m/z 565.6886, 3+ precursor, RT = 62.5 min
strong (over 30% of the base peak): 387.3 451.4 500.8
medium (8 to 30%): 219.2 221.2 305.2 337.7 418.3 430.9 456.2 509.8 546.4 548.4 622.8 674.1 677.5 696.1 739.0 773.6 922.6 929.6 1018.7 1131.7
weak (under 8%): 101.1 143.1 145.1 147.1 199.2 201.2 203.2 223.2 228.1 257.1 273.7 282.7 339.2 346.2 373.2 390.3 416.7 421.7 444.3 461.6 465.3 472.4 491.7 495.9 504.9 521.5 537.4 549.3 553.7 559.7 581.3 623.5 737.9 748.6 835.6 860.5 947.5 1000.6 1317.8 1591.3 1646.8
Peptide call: [iTRAQ8plex]-IQQVSSALLK[iTRAQ8plex] - secure, 99%
Modified residues: an iTRAQ 8-plex tag on the N-terminus and an iTRAQ 8-plex tag on K10
Matched intensity: 68%
Cleavages seen: 8 of 9
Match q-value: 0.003
Precursor neutral mass: 1694.044 Da
Stretches of unproven order: I1-Q2
Fragment ions: [(282.7, "y2^2"), (337.7, "b3^2"), (339.2, "y3^2"), (387.3, "b4^2"), (390.3, "a1"), (418.3, "b1 or y5^2"), (430.9, "b5^2"), (451.4, "y1"), (465.3, "b6-18^2"), (500.8, "b7-18^2"), (509.8, "b7^2"), (546.4, "b2"), (559.7, "precursor-18^3"), (622.8, "b9^2"), (677.5, "y3"), (748.6, "y4"), (773.6, "b4"), (835.6, "y5"), (860.5, "b5"), (922.6, "y6"), (929.6, "b6-18"), (947.5, "b6"), (1000.6, "b7-18"), (1018.7, "b7"), (1131.7, "b8")]

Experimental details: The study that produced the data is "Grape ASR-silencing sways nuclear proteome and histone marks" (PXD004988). In terms of species, the sample is from Vitis vinifera. Conditions of this sample: strain: 41B embryogenic cell line; material: nuclei of embryogenic suspension cells; medium: half-strength MS medium with glycerol, maltose and naphthoxyacetic acid; extract: NaCl fraction (nucleosolic proteins); itraq mix: wild type (4 channels) and VvMSA-RNAi (4 channels). The proteins underwent trypsin digestion. Acquired on LTQ Orbitrap Velos. Expect fragment mass errors of up to 0.5 m/z.